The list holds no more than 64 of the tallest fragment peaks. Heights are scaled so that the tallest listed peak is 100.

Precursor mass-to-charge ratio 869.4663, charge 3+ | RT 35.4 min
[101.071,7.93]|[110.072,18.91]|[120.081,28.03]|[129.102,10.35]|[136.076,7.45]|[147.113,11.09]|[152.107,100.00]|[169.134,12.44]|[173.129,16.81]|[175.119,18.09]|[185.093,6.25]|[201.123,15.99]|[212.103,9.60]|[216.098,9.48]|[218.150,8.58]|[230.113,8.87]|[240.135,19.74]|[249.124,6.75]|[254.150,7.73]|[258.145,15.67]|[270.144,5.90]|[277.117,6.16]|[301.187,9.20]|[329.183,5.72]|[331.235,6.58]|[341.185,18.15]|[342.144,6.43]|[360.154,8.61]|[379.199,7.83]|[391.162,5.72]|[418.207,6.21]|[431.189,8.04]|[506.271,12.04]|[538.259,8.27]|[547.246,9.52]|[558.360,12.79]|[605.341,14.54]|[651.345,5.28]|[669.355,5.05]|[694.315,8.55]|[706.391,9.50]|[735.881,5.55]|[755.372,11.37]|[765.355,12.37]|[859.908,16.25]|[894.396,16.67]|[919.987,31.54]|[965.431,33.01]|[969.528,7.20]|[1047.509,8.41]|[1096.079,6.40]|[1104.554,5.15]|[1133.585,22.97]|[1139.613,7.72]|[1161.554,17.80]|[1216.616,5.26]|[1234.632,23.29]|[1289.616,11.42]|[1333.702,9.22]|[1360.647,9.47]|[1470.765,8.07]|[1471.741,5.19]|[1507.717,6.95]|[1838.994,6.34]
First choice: LSGASGK[Crotonyl]VPSAIHVTPEAYDGGLLAK (99%)
Precursor error: +0.7 ppm
Bond coverage: 14 of 25
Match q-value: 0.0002
Source protein: Phosphogluconate dehydratase (edd, P0ADF7)
Position in protein: 512-537
Stretches of unproven order: L1-S2, G6-K7, P9-I12, P16-D20, G21-L23
Fragment annotation:
[101.071,7.93] (unknown)|[110.072,18.91] (imm H)|[120.081,28.03] (unknown)|[129.102,10.35] (y1-H2O)|[136.076,7.45] (imm Y)|[147.113,11.09] (y1)|[152.107,100.00] (unknown)|[169.134,12.44] (unknown)|[173.129,16.81] (a2)|[175.119,18.09] (unknown)|[185.093,6.25] (unknown)|[201.123,15.99] (b2)|[212.103,9.60] (unknown)|[216.098,9.48] (internal SGA)|[218.150,8.58] (y2)|[230.113,8.87] (unknown)|[240.135,19.74] (b3-H2O)|[249.124,6.75] (unknown)|[254.150,7.73] (unknown)|[258.145,15.67] (b3)|[270.144,5.90] (unknown)|[277.117,6.16] (unknown)|[301.187,9.20] (a4)|[329.183,5.72] (b4)|[331.235,6.58] (y3)|[341.185,18.15] (internal SGK[Crotonyl])|[342.144,6.43] (unknown)|[360.154,8.61] (unknown)|[379.199,7.83] (unknown)|[391.162,5.72] (unknown)|[418.207,6.21] (unknown)|[431.189,8.04] (unknown)|[506.271,12.04] (internal PSAIH)|[538.259,8.27] (unknown)|[547.246,9.52] (unknown)|[558.360,12.79] (y6)|[605.341,14.54] (internal PSAIHV)|[651.345,5.28] (b7-H2O)|[669.355,5.05] (b7)|[694.315,8.55] (unknown)|[706.391,9.50] (unknown)|[735.881,5.55] (y14^2+)|[755.372,11.37] (unknown)|[765.355,12.37] (unknown)|[859.908,16.25] (unknown)|[894.396,16.67] (unknown)|[919.987,31.54] (y18^2+)|[965.431,33.01] (unknown)|[969.528,7.20] (y19^2+)|[1047.509,8.41] (unknown)|[1096.079,6.40] (y21^2+)|[1104.554,5.15] (unknown)|[1133.585,22.97] (y11)|[1139.613,7.72] (y22^2+)|[1161.554,17.80] (unknown)|[1216.616,5.26] (y12-H2O)|[1234.632,23.29] (y12)|[1289.616,11.42] (unknown)|[1333.702,9.22] (y13)|[1360.647,9.47] (unknown)|[1470.765,8.07] (y14)|[1471.741,5.19] (unknown)|[1507.717,6.95] (unknown)|[1838.994,6.34] (unknown)

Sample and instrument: Taxonomy: Escherichia coli. Protein cleavage by trypsin. The measurements used Q Exactive as the mass spectrometer and HCD for fragmentation.